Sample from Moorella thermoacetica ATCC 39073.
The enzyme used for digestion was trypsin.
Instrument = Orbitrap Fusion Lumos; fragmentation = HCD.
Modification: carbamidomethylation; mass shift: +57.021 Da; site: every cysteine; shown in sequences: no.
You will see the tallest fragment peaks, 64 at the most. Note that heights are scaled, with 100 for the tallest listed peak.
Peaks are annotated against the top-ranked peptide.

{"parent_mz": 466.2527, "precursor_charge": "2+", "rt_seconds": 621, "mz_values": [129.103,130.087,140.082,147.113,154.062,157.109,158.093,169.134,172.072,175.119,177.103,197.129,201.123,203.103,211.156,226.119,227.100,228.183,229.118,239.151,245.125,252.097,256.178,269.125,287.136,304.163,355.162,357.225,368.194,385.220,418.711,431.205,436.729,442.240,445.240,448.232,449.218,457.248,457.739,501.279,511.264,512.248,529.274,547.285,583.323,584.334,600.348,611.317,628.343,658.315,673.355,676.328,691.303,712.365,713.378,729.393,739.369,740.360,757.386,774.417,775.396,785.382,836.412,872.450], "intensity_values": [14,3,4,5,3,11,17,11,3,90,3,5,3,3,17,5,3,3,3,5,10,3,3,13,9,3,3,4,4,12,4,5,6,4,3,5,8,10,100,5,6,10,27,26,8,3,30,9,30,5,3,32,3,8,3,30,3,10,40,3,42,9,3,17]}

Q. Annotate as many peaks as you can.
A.
| m/z | ion |
|---|---|
| 175.119 | y1+ |
| 304.163 | y2+ |
| 547.285 | y5+ |
| 676.328 | y6+ |
| 775.396 | y7+ |
| 256.178 | b2+ |
| 385.220 | b3+ |
| 442.240 | b4+ |
| 529.274 | b5+ |
| 628.343 | b6+ |
| 757.386 | b7+ |
| 157.109 | y1-H2O+ |
| 158.093 | y1-NH3+ |
| 287.136 | y2-NH3+ |
| 658.315 | y6-H2O+ |
| 239.151 | b2-NH3+ |
| 368.194 | b3-NH3+ |
| 511.264 | b5-H2O+ |
| 512.248 | b5-NH3+ |
| 611.317 | b6-NH3+ |
| 739.369 | b7-H2O+ |
| 740.360 | b7-NH3+ |
| 228.183 | a2+ |
| 357.225 | a3+ |
| 501.279 | a5+ |
| 600.348 | a6+ |
| 729.393 | a7+ |
| 457.248 | p-H2O++ |
| 457.739 | p-NH3++ |
| 201.123 | internal-VE-CO |
| 229.118 | internal-VE |

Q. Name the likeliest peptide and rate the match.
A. RVEGSVER
Estimated confidence: 0.99